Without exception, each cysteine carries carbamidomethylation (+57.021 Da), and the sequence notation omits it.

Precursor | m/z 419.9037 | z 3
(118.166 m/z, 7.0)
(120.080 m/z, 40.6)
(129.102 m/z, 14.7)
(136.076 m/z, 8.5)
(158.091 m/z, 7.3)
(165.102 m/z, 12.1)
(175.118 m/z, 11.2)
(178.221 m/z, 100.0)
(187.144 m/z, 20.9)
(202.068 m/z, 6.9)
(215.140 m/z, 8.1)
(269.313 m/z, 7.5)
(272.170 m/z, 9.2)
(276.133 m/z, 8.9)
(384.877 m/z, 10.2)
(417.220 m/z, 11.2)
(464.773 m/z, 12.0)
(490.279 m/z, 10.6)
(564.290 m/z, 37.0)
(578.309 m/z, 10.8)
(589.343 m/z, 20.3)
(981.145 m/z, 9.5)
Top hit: TIDPK[GG]VAFPR (prob. 99%)
PTMs: a diglycine remnant of ubiquitin on K5
Theoretical neutral mass: 1256.6877 Da
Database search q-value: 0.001
Precursor neutral mass: 1256.689 Da
Stretches of unproven order: T1-I2, P4-K5, A7-F8
Annotated peaks: 120.080 (Imm-F), 158.091 (y1-17), 175.118 (y1), 187.144 (a2), 215.140 (b2), 272.170 (y2), 464.773 (y7^2), 490.279 (y4), 589.343 (y5)

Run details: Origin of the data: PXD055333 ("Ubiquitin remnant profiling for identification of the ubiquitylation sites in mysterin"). The sample was prepared from Homo sapiens. Recorded for this sample: strain: HEK293T; material: cells; genotype: mysterin RING finger and RZ finger mutant (H4014N/H4509A) overexpression; extract: K-ε-GG ubiquitin remnant peptide enrichment. Proteolysis was carried out with trypsin. Instrument: Orbitrap Fusion Lumos; fragmentation: HCD.